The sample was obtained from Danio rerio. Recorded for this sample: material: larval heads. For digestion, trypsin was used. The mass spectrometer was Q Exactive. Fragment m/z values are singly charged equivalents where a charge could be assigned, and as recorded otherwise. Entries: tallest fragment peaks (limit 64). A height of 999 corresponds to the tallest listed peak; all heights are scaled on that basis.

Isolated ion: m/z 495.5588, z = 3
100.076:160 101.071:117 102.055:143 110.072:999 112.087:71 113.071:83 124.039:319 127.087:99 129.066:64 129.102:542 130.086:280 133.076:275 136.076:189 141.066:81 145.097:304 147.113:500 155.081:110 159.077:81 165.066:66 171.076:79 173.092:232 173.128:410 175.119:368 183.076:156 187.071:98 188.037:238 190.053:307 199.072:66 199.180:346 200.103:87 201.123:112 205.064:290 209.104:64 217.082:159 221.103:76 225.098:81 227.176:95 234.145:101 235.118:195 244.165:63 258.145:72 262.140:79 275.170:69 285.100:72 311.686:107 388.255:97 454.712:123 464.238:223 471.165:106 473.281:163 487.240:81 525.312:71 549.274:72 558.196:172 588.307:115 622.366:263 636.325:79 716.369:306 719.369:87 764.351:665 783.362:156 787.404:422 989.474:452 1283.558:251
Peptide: HM(ox)ADSM(ox)GTPHLQK (high)
PTMs: oxidation on M2 and oxidation on M6; Formula: C60H97N19O21S2; Backbone bonds with an ion: 8 of 12; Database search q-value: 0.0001; Source protein: Dynamin-2 isoform X1 (dnm3b, A0AC58H7K5); Species: Danio rerio; Neutral mass: 1483.655 Da
Fragment ions:
100.076 160 n/a
101.071 117 Q immonium
102.055 143 n/a
110.072 999 H immonium
112.087 71 n/a
113.071 83 n/a
124.039 319 n/a
127.087 99 n/a
129.066 64 n/a
129.102 542 y1-18
130.086 280 y1-17
133.076 275 n/a
136.076 189 n/a
141.066 81 n/a
145.097 304 n/a
147.113 500 y1
155.081 110 n/a
159.077 81 n/a
165.066 66 n/a
171.076 79 n/a
173.092 232 n/a
173.128 410 n/a
175.119 368 n/a
183.076 156 n/a
187.071 98 n/a
188.037 238 n/a
190.053 307 n/a
199.072 66 n/a
199.180 346 n/a
200.103 87 n/a
201.123 112 n/a
205.064 290 n/a
209.104 64 n/a
217.082 159 n/a
221.103 76 b2-64
225.098 81 n/a
227.176 95 n/a
234.145 101 n/a
235.118 195 n/a
244.165 63 n/a
258.145 72 y2-17
262.140 79 n/a
275.170 69 y2
285.100 72 b2
311.686 107 y5^2
388.255 97 y3
454.712 123 n/a
464.238 223 y8^2
471.165 106 b4
473.281 163 n/a
487.240 81 n/a
525.312 71 y4
549.274 72 n/a
558.196 172 b5
588.307 115 n/a
622.366 263 y5
636.325 79 n/a
716.369 306 n/a
719.369 87 n/a
764.351 665 n/a
783.362 156 n/a
787.404 422 n/a
989.474 452 n/a
1283.558 251 n/a